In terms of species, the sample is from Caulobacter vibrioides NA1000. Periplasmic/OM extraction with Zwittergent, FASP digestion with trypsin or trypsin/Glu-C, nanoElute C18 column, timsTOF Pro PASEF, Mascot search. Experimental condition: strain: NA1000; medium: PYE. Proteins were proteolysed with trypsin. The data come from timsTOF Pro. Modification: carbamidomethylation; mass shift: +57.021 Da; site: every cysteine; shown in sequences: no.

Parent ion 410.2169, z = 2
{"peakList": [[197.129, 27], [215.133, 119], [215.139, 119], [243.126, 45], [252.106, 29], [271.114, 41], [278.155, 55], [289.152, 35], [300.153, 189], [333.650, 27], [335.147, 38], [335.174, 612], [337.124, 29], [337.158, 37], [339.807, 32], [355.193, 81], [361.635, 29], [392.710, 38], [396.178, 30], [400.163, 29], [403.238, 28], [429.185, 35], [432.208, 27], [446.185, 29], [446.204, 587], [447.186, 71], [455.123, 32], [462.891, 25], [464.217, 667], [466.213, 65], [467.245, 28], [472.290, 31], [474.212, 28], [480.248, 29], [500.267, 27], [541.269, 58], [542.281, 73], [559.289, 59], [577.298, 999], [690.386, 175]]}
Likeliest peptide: ELLEGMK [0.99]
Molecular formula: C35H62N8O12S | Calculated monoisotopic mass: 818.4208 Da | Precursor mass error: -1.9 ppm | Explained intensity: 78% | Backbone bonds with an ion: 5 of 6 | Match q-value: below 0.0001 | Organism: Caulobacter vibrioides | Observed mass: 818.419 Da | Residues whose order the peaks leave open: M6-K7
Fragment matches:
215.139 a2
278.155 y2
289.152 y5²⁺
300.153 internal-LEG
335.174 y3
446.204 y4-H2O
447.186 y4-NH3
464.217 y4
467.245 b4-H2O
542.281 b5
559.289 y5-H2O
577.298 y5
690.386 y6